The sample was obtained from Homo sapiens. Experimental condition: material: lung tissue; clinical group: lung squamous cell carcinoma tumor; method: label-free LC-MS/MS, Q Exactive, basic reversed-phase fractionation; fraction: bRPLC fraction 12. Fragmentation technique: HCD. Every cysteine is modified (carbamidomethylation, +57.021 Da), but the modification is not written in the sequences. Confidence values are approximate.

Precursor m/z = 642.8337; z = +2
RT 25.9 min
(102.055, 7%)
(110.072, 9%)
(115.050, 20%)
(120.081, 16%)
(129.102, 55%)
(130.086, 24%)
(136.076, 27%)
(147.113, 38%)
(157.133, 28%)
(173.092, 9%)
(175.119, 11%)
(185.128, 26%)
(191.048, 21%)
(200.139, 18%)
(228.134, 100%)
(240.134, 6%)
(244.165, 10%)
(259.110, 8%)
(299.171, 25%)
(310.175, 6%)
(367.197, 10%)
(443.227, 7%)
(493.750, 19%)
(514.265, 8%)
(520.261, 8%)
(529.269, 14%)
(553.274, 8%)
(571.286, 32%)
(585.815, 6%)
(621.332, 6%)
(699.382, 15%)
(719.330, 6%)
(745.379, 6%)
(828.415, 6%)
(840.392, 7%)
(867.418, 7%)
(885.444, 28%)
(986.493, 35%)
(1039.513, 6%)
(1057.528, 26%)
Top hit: [Carbamyl]-ALATGEKGFGYK
How sure: secure
Modifications: carbamylation on the N-terminus | Precursor mass error: +1.4 ppm | Cleavages seen: 10 of 11 | Source protein: Peptidyl-prolyl cis-trans isomerase B (PPIB, P23284) | Protein positions: 78-89 | Order taken from the database: G5-E6
Peaks accounted for: 102.06 -> immonium E; 115.05 -> b1+; 120.08 -> immonium F; 129.10 -> y1-H2O+; 130.09 -> y1-NH3+; 136.08 -> immonium Y; 147.11 -> y1+; 157.13 -> int(LA-CO); 173.09 -> int(AT); 185.13 -> int(LA); 200.14 -> a2+; 228.13 -> b2+; 299.17 -> b3+; 310.18 -> y2+; 367.20 -> y3+; 443.23 -> y8++; 493.75 -> y9++; 514.27 -> y4+; 520.26 -> y10-H2O++; 529.27 -> y10++; 571.29 -> y5+; 585.82 -> y11++; 699.38 -> y6+; 885.44 -> y8+; 986.49 -> y9+; 1039.51 -> y10-H2O+; 1057.53 -> y10+